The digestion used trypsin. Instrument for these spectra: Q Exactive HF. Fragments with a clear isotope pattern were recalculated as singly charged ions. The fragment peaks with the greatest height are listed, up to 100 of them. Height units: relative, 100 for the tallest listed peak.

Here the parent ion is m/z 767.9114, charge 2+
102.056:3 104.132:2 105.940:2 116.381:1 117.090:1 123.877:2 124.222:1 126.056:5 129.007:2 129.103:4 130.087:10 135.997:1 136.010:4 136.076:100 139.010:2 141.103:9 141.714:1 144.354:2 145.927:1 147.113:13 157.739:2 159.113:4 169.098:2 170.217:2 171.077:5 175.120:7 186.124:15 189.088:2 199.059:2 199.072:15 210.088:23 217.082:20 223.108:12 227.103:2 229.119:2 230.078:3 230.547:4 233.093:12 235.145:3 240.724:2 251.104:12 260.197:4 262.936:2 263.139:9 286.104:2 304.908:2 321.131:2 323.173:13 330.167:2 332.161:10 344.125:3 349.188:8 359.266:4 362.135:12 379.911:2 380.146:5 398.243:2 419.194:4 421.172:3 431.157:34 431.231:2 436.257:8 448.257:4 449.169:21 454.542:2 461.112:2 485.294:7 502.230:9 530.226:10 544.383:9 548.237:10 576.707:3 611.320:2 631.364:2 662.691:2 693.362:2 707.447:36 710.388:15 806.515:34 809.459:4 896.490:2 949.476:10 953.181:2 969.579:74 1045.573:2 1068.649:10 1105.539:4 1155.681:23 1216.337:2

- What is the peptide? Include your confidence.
  ESYSVYVYK[Carbamidomethyl]VLK [90%]

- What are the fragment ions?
  - a1, 102.056
- y1-H2O, 129.103
- y1-NH3, 130.087
- immonium Y, 136.076
- y1, 147.113
- a2, 189.088
- b2-H2O, 199.072
- b2, 217.082
- int(SY-CO), 223.108
- int(SY-H2O), 233.093
- int(VY-CO), 235.145
- int(SY), 251.104
- y2, 260.197
- int(VY), 263.139
- int(YK[Carbamidomethyl]), 349.188
- y3, 359.266
- b3-H2O, 362.135
- b3, 380.146
- int(VYK[Carbamidomethyl]), 448.257
- b4-H2O, 449.169
- y7++, 485.294
- y4, 544.383
- b5-H2O, 548.237
- int(YVYK[Carbamidomethyl]), 611.320
- y5, 707.447
- y6, 806.515
- y7, 969.579
- y8, 1068.649
- y9, 1155.681

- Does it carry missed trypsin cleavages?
  Zero missed sites.